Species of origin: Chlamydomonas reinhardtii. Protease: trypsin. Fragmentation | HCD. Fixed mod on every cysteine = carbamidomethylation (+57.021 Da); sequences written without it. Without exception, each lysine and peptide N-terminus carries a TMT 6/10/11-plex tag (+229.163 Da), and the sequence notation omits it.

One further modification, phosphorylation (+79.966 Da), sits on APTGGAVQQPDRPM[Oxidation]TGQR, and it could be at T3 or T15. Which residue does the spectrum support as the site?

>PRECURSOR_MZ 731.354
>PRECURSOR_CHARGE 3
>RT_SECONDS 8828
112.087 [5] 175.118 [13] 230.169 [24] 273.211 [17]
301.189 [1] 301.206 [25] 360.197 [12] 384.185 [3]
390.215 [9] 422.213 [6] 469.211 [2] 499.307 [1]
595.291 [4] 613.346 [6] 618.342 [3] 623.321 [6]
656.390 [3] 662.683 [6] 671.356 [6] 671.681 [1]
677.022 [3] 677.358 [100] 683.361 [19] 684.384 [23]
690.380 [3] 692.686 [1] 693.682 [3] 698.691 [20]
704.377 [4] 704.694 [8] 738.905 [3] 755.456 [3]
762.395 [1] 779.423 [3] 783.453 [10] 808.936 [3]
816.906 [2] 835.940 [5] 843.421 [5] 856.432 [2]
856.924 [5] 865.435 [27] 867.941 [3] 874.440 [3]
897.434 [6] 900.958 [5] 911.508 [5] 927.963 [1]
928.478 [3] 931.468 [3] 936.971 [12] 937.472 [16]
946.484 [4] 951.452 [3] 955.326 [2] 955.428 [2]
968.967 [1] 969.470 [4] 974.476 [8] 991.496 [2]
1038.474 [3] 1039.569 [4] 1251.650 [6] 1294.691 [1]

The observation of b6 at 684.384, b7 at 783.453 and b11 at 1251.650 is consistent with T15 and inconsistent with T3. T15 is the site: APTGGAVQQPDRPM[Oxidation]T[Phospho]GQR.

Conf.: 0.99
Fragment annotation:
301.206 → b1
230.169 → tag ion
684.384 → b6
698.691 → precursor-H3PO4^3+
273.211 → a1
175.118 → y1
360.197 → y3
783.453 → b7
1251.650 → b11
422.213 → y7-H3PO4^2+
897.434 → y17-H3PO4^2+
613.346 → b5
911.508 → b8
112.087 → Imm-R-NH3
843.421 → y7-H3PO4
704.377 → b12^2+
1039.569 → b9
656.390 → a6
867.941 → b15-H3PO4^2+
384.185 → int PTGGA
755.456 → a7
499.307 → b3